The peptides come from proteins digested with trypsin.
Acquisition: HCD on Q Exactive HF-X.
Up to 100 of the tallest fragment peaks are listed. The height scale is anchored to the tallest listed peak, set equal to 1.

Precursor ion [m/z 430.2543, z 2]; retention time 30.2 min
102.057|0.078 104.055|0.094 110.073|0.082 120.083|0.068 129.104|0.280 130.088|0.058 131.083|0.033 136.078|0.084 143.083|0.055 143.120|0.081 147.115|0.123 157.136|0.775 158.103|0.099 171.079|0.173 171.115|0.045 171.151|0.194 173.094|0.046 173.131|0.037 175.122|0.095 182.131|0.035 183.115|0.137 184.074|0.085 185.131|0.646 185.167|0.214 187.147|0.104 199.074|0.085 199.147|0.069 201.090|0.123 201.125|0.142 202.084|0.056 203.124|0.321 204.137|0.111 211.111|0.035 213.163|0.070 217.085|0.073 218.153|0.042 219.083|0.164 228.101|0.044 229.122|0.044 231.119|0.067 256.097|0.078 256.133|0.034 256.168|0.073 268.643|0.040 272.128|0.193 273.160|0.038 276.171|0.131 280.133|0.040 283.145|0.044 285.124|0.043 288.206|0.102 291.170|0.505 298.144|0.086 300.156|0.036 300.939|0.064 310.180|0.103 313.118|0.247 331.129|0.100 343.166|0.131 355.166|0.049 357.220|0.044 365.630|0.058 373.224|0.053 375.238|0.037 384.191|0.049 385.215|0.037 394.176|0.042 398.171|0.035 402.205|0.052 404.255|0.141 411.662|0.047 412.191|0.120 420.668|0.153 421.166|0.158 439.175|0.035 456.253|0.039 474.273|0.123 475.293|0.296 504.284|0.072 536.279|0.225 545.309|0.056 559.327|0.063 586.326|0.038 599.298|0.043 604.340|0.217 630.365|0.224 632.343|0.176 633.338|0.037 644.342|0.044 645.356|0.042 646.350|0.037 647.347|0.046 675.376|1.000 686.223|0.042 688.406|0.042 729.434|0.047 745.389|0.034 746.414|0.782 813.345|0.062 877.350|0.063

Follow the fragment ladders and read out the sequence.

In neutral form, the 2+ precursor at m/z 430.2543 has a mass of 858.494 Da.

Reading the y ions from the C-terminus, with water plus a proton (19.018) as the start:
y1 147.115: +128.097 = K
y2 204.137: +57.022 = G
y3 291.170: +87.033 = S
y4 404.255: +113.085 = L/I
y5 475.293: +71.038 = A
y6 604.340: +129.047 = E
y7 675.376: +71.036 = A
y8 746.414: +71.038 = A
Between the last y ion and the whole peptide (MH+): 113.09 = L/I

b ions read from the N-terminal end; the starting point is a proton (1.007):
b2 185.131: +184.124 = a mass that would fit A + L/I
b3 256.168: +71.037 = A
b4 385.215: +129.047 = E
b5 456.253: +71.038 = A

The peptide that matches is IAAEAISGK, with a calculated mass of 858.481 Da. These steps cannot tell L from I.

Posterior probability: 99%
Fragment matches: E immonium = 102.057 | y1-H2O = 129.104 | y1-NH3 = 130.088 | y1 = 147.115 | a2 = 157.136 | b2 = 185.131 | y2 = 204.137 | b3 = 256.168 | int AAE = 272.128 | y3-H2O = 273.160 | y3 = 291.170 | int AAEA = 343.166 | a4 = 357.220 | b4 = 385.215 | y4 = 404.255 | b5 = 456.253 | y5 = 475.293 | y6-H2O = 586.326 | y6 = 604.340 | y7 = 675.376 | y8 = 746.414